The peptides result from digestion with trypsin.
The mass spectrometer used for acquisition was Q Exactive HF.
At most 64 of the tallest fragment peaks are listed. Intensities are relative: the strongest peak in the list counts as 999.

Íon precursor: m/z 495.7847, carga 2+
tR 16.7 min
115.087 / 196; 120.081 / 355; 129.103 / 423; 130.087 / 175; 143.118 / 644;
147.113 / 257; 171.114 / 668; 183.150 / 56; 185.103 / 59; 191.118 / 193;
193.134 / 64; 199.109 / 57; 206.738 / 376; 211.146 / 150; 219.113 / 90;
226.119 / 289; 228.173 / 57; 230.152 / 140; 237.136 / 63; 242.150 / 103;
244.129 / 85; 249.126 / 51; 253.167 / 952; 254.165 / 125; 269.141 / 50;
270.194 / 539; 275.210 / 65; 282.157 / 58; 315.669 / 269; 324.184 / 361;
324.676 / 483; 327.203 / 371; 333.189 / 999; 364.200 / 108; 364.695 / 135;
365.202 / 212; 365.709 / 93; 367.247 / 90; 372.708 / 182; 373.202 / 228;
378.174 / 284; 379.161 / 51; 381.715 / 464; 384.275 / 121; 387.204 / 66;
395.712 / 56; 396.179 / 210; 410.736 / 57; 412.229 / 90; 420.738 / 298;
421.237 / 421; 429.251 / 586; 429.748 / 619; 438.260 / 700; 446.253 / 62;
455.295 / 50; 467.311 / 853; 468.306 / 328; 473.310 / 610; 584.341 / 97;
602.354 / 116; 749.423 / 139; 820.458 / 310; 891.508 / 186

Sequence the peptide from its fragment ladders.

Since the precursor at m/z 495.7847 has charge 2+, its neutral mass is 989.555 Da.

The y series is read from the C-terminus and starts from water plus a proton (19.018):
y1 147.113: +128.095 = K
y2 275.210: +128.097 = K
y4 473.310: +198.100 = a gap (could be P + T, in either order)
y5 602.354: +129.044 = E
y6 749.423: +147.069 = F
y7 820.458: +71.035 = A
y8 891.508: +71.050 = A
Step from the last y ion to MH+: 99.05 = V

We read the b series from the N-terminus, starting from a proton (1.007):
b2 171.114: +170.107 = a gap (could be A + V, or G + L/I, in either order)
b3 242.150: +71.036 = A

Putting the steps together: VAAFE<gap 198.100>KK. This is not a full sequence.

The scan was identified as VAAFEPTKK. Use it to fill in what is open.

- PT: calculated 198.100, observed 198.100
Peptide mass: 989.555 Da (calculated).

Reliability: 99%
Peak annotations: 120.081 (imm F) | 129.103 (y1-H2O) | 130.087 (y1-NH3) | 143.118 (a2) | 147.113 (y1) | 171.114 (b2) | 242.150 (b3) | 275.210 (y2) | 327.203 (int. PTK) | 410.736 (y7++) | 446.253 (y8++) | 455.295 (y4-H2O) | 473.310 (y4) | 584.341 (y5-H2O) | 602.354 (y5) | 749.423 (y6) | 820.458 (y7) | 891.508 (y8)